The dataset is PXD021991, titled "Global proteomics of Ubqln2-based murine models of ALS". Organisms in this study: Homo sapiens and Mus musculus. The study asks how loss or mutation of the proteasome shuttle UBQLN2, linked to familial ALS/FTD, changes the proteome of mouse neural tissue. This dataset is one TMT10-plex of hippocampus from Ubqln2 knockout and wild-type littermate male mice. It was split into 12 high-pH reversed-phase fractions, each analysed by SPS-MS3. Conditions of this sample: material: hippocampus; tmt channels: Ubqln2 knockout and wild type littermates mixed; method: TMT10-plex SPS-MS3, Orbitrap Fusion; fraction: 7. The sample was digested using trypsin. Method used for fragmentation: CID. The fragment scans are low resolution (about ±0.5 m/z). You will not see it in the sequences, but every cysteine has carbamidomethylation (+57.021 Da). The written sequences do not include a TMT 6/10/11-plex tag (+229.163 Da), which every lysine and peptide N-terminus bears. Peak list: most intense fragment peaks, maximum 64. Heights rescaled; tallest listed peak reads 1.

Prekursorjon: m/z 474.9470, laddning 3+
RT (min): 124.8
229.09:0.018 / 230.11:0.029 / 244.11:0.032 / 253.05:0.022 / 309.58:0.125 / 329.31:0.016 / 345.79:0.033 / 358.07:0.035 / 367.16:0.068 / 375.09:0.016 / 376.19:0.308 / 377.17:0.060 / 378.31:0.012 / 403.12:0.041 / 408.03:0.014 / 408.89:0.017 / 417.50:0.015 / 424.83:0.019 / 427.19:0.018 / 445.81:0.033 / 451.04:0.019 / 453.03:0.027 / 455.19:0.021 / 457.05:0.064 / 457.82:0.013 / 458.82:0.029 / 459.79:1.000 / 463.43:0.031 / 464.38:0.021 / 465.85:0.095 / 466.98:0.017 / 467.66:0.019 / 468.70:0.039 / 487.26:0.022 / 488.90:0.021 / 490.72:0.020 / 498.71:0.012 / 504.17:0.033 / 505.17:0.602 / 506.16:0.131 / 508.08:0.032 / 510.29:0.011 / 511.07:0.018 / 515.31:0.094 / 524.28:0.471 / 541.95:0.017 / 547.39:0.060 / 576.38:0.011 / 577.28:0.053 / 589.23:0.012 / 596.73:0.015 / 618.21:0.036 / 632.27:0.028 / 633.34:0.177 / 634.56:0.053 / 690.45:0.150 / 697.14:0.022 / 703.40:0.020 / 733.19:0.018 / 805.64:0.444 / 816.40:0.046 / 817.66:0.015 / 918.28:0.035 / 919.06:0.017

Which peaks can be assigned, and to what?
| m/z | ion |
|---|---|
| 309.58 | y3^2 |
| 345.79 | b4^2 |
| 367.16 | y4^2 |
| 376.19 | y1 |
| 403.12 | b5^2 |
| 487.26 | y2-H2O |
| 505.17 | y2 |
| 515.31 | b7-H2O^2 or y7-NH3^2 |
| 524.28 | b7^2 or y7^2 |
| 577.28 | b3 |
| 618.21 | y3 |
| 690.45 | b4 |
| 805.64 | b5 |

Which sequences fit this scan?
FEALDIEK, 99%

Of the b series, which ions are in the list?
b3, b4 and b5.

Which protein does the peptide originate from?
Myosin phosphatase Rho-interacting protein (MPRIP, Q6WCQ1, Homo sapiens), residues 307 to 314 (not unique: other genes encoding it, 3).

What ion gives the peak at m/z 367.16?
The ion y4^2 accounts for m/z 367.16: the last 4 residues (DIEK), charge 2+.